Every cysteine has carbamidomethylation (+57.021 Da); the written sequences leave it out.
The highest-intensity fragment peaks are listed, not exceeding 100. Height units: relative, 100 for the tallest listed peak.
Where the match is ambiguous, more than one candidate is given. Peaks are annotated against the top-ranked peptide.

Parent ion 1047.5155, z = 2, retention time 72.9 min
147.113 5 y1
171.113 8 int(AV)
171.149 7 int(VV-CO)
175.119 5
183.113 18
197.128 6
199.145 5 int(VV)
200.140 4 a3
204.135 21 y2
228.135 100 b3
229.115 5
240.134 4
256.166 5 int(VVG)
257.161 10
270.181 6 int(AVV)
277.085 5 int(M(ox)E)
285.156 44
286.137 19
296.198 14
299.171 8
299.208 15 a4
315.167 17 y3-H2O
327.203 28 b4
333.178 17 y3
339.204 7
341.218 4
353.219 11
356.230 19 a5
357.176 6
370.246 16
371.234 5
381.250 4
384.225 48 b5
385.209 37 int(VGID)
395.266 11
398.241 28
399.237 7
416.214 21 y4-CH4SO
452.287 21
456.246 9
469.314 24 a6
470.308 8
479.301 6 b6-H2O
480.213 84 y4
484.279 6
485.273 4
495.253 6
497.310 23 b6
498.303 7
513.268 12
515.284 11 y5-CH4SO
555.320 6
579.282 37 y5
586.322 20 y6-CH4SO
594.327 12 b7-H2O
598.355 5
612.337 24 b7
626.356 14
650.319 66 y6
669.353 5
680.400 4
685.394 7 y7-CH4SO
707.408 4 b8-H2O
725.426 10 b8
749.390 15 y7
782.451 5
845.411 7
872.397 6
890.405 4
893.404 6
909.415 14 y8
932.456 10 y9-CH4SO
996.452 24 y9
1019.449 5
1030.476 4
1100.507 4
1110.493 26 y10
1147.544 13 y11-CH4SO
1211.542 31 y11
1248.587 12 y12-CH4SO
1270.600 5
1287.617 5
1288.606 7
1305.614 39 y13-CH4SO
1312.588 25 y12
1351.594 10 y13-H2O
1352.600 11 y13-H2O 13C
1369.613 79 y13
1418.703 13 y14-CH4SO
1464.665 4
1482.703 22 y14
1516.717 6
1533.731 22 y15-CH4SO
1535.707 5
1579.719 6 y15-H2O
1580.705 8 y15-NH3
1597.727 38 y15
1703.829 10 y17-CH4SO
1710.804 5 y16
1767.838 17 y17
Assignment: GAVVGIDLGTTNSCVAVM(ox)EGK
Assignment confidence: 99%
Mods: oxidation on M18 | Molecular formula: C86H148N24O32S2 | Backbone bonds with an ion: 18 of 20 | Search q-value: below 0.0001 | Protein: Stress-70 protein, mitochondrial (HSPA9, P38646) | Measured neutral mass: 2093.016 Da

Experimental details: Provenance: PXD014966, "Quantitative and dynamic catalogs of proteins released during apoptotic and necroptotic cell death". Origin (species): Homo sapiens. The study maps proteins released by human myeloid cells undergoing TNF-induced apoptosis or necroptosis using label-free proteomics in time-course experiments. These runs are total proteomes of cells treated with vehicle, a caspase inhibitor, or TNF plus a SMAC mimetic for 1 to 7 hours. Experimental condition: time: 7 h; method: label-free. Protease for the digest: trypsin. The peptide ions were fragmented by HCD.